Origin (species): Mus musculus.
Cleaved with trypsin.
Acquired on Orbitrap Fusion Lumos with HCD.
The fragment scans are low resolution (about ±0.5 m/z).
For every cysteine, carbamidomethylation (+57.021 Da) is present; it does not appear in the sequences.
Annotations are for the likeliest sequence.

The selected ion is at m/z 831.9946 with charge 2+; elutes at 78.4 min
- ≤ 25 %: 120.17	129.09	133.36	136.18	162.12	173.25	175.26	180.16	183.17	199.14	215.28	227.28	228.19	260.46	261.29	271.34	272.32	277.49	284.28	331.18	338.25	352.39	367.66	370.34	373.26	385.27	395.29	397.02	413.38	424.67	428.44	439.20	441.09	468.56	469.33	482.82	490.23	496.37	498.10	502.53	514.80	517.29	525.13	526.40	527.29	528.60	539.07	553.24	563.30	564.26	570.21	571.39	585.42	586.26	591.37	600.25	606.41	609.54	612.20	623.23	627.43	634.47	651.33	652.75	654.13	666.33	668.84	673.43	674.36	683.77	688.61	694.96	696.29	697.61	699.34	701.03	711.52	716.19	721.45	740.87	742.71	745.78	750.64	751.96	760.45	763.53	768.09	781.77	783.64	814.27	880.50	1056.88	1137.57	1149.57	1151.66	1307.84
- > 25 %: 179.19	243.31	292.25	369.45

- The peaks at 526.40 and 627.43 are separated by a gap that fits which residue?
  Subtraction gives 101.03, which matches the residue mass of threonine (T) (101.05).

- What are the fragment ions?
  369.45 (y3), 243.31 (b2), 468.56 (y4), 413.38 (b4), 215.28 (a2), 1137.57 (y11), 609.54 (b6-H2O), 526.40 (b5), 338.25 (b3-H2O), 627.43 (b6), 175.26 (y1), 272.32 (y2), 880.50 (y8), 395.29 (b4-H2O), 441.09 (y8++), 1307.84 (y13), 666.33 (b7-H2O), 370.34 (y3 13C), 385.27 (a4), 783.64 (b8)

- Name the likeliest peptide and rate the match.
  1. EILGLTGVALEVVPPR | 99%

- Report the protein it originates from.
  Uncharacterized protein (1810009N02Rik, Q9D927), residues 26 to 41.

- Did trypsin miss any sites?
  Zero.